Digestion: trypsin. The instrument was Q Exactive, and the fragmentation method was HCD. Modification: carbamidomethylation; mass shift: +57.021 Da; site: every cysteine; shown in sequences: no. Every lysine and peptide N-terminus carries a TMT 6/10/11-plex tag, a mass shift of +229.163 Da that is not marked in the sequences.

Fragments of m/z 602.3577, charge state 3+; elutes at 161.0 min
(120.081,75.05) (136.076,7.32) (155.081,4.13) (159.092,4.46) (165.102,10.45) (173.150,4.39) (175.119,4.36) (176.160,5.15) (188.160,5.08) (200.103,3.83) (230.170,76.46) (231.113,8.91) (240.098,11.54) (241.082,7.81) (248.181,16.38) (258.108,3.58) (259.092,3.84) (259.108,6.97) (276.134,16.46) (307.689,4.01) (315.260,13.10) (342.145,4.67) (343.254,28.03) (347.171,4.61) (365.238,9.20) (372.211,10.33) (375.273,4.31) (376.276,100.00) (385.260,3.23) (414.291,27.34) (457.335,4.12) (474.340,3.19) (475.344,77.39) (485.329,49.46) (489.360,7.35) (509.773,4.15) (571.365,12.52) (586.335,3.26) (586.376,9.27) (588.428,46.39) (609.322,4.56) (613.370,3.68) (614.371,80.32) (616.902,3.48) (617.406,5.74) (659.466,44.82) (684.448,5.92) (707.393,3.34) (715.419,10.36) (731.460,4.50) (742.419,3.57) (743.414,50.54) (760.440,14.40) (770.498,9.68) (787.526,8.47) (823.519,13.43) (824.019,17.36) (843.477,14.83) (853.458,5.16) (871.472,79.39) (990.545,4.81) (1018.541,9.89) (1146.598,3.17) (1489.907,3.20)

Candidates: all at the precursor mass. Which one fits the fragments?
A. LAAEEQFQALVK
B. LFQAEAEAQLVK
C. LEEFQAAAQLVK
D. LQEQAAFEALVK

A
Per candidate, the matched b and y ions number 13 for A, 6 for B, 6 for C and 6 for D.

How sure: 99%
Labelled peaks: y1 at 376.276; y2 at 475.344; y3 at 588.428; y4 at 659.466; y5 at 787.526; b1 at 343.254; b2 at 414.291; b3 at 485.329; b4 at 614.371; b5 at 743.414; b6 at 871.472; b7 at 1018.541; b8 at 1146.598; y5-NH3 at 770.498; b6-H2O at 853.458; a1 at 315.260; a3 at 457.335; a4 at 586.376; a5 at 715.419; a6 at 843.477; a7 at 990.545; int(QA) at 200.103; int(EQ-H2O) at 240.098; int(EE-H2O) at 241.082; int(EQ) at 258.108; int(EE) at 259.092; int(QF) at 276.134; int(FQA) at 347.171; Imm-F at 120.081; intact tag at 230.170